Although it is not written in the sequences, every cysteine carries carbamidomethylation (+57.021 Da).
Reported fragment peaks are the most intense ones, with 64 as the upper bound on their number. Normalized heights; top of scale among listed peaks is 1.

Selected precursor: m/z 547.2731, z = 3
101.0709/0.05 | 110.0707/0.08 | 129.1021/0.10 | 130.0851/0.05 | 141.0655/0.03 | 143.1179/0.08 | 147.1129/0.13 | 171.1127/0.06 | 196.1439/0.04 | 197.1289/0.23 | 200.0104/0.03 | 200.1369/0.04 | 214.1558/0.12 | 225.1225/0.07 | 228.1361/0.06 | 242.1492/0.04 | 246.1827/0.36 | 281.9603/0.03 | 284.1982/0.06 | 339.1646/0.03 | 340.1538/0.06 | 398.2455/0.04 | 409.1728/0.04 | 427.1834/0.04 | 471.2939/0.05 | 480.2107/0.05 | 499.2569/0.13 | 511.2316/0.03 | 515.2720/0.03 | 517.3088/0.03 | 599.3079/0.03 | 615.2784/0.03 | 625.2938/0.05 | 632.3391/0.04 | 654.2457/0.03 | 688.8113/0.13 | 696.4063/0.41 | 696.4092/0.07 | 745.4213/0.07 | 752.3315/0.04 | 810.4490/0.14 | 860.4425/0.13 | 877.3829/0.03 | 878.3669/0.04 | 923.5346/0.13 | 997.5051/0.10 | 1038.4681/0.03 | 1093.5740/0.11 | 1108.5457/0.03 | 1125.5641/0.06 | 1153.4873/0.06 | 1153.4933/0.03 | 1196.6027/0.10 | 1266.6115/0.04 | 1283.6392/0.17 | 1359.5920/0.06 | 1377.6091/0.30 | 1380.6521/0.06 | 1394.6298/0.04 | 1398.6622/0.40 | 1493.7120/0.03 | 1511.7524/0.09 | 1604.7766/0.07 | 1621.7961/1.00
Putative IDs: {"QLDSAQHDLDRDVK": "near certain, 99%"}
Calculated mass: 1638.7962 Da; Share of listed intensity explained: 51%; Backbone bonds with an ion: 12 of 13; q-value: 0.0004; Observed mass: 1638.797 Da
Fragment ions:
| m/z | ion |
|---|---|
| 147.11 | y1 |
| 246.18 | y2 |
| 517.31 | y4 |
| 632.34 | y5 |
| 745.42 | y6 |
| 860.44 | y7 |
| 997.51 | y8 |
| 499.26 | y8++ |
| 1125.56 | y9 |
| 1196.60 | y10 |
| 1283.64 | y11 |
| 1398.66 | y12 |
| 1511.75 | y13 |
| 242.15 | b2 |
| 1394.63 | b12 |
| 1493.71 | b13 |
| 129.10 | y1-H2O |
| 130.09 | y1-NH3 |
| 1108.55 | y9-NH3 |
| 1266.61 | y11-NH3 |
| 1380.65 | y12-H2O |
| 225.12 | b2-NH3 |
| 339.16 | b3-H2O |
| 340.15 | b3-NH3 |
| 427.18 | b4-NH3 |
| 625.29 | b6-H2O |
| 877.38 | b8-H2O |
| 878.37 | b8-NH3 |
| 1377.61 | b12-NH3 |
| 688.81 | b12-H2O++ |
| 101.07 | a1 |
| 214.16 | a2 |
| 110.07 | imm. H |

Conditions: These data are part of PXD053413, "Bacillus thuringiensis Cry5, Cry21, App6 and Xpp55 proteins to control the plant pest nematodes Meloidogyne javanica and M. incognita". Species of origin: Bacillus thuringiensis. Digestion was done with trypsin. The experiment used TripleTOF 6600 as its mass spectrometer.